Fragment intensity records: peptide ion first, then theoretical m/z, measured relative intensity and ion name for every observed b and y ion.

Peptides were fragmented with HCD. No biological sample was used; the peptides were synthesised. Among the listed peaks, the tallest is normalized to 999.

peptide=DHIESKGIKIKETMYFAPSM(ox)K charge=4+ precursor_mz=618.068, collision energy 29
```
147.113; 291 = y1,
239.620; 246 = y4^2,
253.093; 733 = b2,
275.139; 130 = y5^2,
294.148; 56 = y2,
348.673; 63 = y6^2,
366.177; 239 = b3,
381.180; 62 = y3,
430.205; 71 = y7^2,
478.233; 999 = y4,
493.944; 57 = b13^3,
495.220; 151 = b4,
537.624; 275 = b14^3,
549.270; 554 = y5,
591.978; 449 = b15^3,
641.001; 234 = b16^3,
659.018; 71 = y17^3,
664.680; 126 = b17^3,
689.888; 81 = b12^2,
696.339; 460 = y6,
702.032; 75 = y18^3,
739.727; 146 = y19^3,
795.407; 152 = y13^2,
805.932; 202 = b14^2,
859.402; 230 = y7,
880.452; 101 = b8,
880.460; 101 = y15^2,
887.464; 192 = b15^2
```

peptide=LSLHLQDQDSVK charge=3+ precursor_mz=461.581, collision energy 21
```
147.113; 22 = y1,
201.123; 54 = b2,
246.181; 6 = y2,
333.213; 26 = y3,
346.708; 12 = b6^2,
404.222; 18 = b7^2,
410.196; 2 = y7^2,
448.240; 29 = y4,
451.266; 30 = b4,
466.738; 19 = y8^2,
468.251; 3 = b8^2,
525.764; 9 = b9^2,
535.267; 109 = y9^2,
564.350; 7 = b5,
569.280; 6 = b10^2,
576.299; 23 = y5,
591.809; 320 = y10^2,
635.325; 999 = y11^2,
691.326; 58 = y6,
807.436; 4 = b7,
819.384; 35 = y7,
932.468; 38 = y8
```

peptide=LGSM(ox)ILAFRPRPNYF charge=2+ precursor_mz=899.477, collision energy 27
```
405.180; 106 = b4,
518.264; 179 = b5,
540.245; 303 = y4,
629.858; 540 = b11^2,
735.406; 132 = b13^2,
793.399; 999 = y6,
816.938; 368 = b14^2,
1005.555; 319 = b9,
1258.709; 92 = b11,
1280.690; 75 = y10
```

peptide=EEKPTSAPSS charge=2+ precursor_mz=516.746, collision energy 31
```
106.050; 110 = y1,
193.082; 115 = y2,
259.092; 51 = b2,
290.135; 999 = y3,
361.172; 51 = y4,
743.357; 405 = b7,
774.399; 51 = y8
```